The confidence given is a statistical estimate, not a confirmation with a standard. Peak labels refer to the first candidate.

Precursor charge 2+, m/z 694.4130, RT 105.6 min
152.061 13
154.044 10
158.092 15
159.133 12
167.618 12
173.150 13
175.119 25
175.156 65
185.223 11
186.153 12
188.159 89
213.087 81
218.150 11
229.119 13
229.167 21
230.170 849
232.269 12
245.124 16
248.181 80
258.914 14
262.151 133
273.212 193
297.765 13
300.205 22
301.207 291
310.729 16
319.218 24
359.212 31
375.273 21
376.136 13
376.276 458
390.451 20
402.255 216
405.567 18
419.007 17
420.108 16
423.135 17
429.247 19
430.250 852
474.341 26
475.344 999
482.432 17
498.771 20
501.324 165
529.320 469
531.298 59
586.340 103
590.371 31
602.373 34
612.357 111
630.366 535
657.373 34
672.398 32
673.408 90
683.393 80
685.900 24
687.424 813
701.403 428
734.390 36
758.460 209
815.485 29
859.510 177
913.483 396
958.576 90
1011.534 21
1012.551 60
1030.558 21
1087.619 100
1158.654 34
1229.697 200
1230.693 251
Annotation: {"y(1) +K(+229.16)": 376.276, "y(2) +V": 475.344, "y(3) +D": 590.371, "y(4) +P": 687.424, "y(5) +A": 758.460, "y(6) +T": 859.510, "y(7) +V": 958.576, "y(8) +E": 1087.619, "b(1) +(+229.16)-A": 301.207, "b(2) +E": 430.250, "b(3) +V": 529.320, "b(4) +T": 630.366, "b(5) +A": 701.403, "b(7) +PD": 913.483, "b(8) +V": 1012.551, "b(4)-H2O": 612.357, "b(5)-H2O": 683.393, "a(1)": 273.212, "a(2)": 402.255, "a(3)": 501.324, "a(4)": 602.373, "a(5)": 673.408, "p-NH3++": 685.900, "int. PD": 213.087, "int. EV": 229.119, "cleaved tag": 230.170}
Putative peptide: (+229.16)-AEVTAPDVK(+229.16), 0.99
Modifications: a TMT 6/10/11-plex tag on the N-terminus and a TMT 6/10/11-plex tag on K9
Calculated monoisotopic mass: 1386.8124 Da
Mass error: -0.7 ppm
Bond coverage: 8 of 8
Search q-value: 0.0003
Taxon: Homo sapiens
Order not fixed by the main ion series: none

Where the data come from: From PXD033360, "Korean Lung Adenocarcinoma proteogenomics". Species: Homo sapiens. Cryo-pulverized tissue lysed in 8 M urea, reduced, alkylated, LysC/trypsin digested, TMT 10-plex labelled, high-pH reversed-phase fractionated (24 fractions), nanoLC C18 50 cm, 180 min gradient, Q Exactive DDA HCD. The sample: material: lung tissue; clinical group: never-smoker lung adenocarcinoma without EGFR or ALK alteration; extract: tryptic peptides, high-pH reversed-phase fraction, global proteome; fraction: 6. Protein cleavage by trypsin. For these measurements the instrument was Q Exactive and fragmentation was done by HCD.